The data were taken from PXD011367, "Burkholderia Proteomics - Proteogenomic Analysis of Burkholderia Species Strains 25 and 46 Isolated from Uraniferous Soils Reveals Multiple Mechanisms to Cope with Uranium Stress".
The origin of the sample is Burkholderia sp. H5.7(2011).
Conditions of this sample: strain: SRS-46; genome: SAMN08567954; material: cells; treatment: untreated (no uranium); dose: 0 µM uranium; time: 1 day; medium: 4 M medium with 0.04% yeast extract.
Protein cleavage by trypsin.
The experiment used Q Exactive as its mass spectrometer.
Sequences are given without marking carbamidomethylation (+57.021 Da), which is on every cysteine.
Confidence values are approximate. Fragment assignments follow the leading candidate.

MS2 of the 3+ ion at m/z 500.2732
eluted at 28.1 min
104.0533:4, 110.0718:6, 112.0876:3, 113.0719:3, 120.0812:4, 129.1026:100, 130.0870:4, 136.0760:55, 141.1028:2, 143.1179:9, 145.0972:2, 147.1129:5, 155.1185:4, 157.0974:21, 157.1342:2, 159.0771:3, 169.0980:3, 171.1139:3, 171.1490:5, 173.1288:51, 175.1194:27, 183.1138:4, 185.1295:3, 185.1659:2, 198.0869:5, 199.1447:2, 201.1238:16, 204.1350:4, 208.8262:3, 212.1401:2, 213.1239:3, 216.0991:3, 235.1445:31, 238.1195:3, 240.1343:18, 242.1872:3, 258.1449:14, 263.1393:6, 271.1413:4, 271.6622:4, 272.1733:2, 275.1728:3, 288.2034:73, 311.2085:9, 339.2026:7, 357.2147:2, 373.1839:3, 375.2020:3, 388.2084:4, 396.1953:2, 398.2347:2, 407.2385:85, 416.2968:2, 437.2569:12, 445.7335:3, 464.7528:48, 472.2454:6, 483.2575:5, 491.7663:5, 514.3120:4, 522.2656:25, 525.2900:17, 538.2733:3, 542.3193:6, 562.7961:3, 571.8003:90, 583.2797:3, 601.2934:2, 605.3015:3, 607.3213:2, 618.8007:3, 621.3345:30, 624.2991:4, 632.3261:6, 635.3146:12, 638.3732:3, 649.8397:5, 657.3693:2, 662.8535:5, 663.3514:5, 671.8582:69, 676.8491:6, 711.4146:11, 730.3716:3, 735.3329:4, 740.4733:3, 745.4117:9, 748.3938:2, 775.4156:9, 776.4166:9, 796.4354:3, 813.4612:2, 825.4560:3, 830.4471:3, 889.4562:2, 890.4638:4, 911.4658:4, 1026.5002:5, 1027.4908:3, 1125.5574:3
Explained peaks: 175.1194 [y1], 542.3193 [y4], 271.6622 [y4++], 407.2385 [y7++], 464.7528 [y8++], 522.2656 [y9++], 571.8003 [y10++], 621.3345 [y11++], 671.8582 [y12++], 157.0974 [b2], 258.1449 [b3], 357.2147 [b4], 662.8535 [b13++], 525.2900 [y4-NH3], 638.3732 [y5-NH3], 398.2347 [y7-H2O++], 911.4658 [y8-NH3], 1026.5002 [y9-NH3], 1125.5574 [y10-NH3], 562.7961 [y10-H2O++], 663.3514 [y12-NH3++], 240.1343 [b3-H2O], 339.2026 [b4-H2O], 129.1026 [a2], 159.0771 [internal GT], 171.1490 [internal VV-CO], 173.1288 [internal VT-CO], 183.1138 [internal VT-H2O], 199.1447 [internal VV], 201.1238 [internal VT], 112.0876 [immonium R-NH3]
Suggested sequence: GVTVVDDGTLPNRR
Reliability: 0.99
Calculated mass: 1497.7900 Da
Precursor mass error: +5.2 ppm
Bond coverage: 8 of 13
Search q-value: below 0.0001
Precursor neutral mass: 1497.798 Da